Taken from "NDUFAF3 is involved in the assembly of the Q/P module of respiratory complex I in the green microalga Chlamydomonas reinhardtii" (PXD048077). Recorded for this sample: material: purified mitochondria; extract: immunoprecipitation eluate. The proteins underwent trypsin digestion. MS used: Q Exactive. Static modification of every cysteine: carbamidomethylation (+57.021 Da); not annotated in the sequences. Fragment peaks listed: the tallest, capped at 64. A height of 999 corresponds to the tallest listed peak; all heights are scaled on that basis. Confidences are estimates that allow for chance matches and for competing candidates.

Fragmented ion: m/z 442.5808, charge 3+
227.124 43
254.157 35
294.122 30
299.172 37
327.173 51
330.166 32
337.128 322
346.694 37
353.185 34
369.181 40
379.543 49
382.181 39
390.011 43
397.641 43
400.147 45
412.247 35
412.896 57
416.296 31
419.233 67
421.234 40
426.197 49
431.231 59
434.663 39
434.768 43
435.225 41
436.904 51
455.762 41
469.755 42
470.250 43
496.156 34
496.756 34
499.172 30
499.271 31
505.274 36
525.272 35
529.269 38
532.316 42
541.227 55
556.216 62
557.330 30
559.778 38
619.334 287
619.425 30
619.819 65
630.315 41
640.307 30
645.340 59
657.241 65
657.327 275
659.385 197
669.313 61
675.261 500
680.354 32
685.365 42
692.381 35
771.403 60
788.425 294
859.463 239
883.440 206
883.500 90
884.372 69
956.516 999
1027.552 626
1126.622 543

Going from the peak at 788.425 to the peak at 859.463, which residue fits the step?
The spacing comes out at 71.038. That corresponds to alanine (A), residue mass 71.037.

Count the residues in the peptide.
The peptide is 12 residues long.

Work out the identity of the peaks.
[(416.296, "y3 +KLR"), (659.385, "y5 +QD"), (788.425, "y6 +E"), (859.463, "y7 +A"), (956.516, "y8 +P"), (1027.552, "y9 +A"), (1126.622, "y10 +V"), (299.172, "b3 +AQV"), (771.403, "y6-NH3"), (421.234, "y7-H2O++"), (469.755, "y8-H2O++"), (470.250, "y8-NH3++"), (505.274, "y9-H2O++"), (619.334, "y11-NH3++"), (353.185, "b4-NH3"), (436.904, "precursor-NH3+++"), (426.197, "PAEQ internal"), (541.227, "PAEQD internal")]

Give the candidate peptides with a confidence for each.
AQVAPAEQDKLR [confident]

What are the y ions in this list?
y3, y5, y6, y7, y8, y9 and y10.

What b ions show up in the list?
b3.

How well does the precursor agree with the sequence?
That is an error of +8.0 ppm, since the calculated m/z is 442.5772.